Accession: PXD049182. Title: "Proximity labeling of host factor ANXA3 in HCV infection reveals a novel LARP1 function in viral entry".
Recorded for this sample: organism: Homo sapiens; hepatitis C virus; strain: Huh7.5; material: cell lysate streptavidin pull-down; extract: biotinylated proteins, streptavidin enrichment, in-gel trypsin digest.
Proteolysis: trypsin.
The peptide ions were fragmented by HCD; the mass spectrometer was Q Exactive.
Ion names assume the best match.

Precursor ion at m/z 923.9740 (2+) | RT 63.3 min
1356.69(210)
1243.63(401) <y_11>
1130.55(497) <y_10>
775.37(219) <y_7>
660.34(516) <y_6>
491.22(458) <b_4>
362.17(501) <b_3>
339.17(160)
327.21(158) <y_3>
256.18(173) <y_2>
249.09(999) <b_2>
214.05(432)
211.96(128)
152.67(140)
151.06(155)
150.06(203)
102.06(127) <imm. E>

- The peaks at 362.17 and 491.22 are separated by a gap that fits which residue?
  Observed 129.05, residue mass 129.04, matched to glutamate (E).

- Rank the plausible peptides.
  TM[+15.9949]LELLNQLDGFEATK[+8.0142]
P(correct): 99%
Next best: none close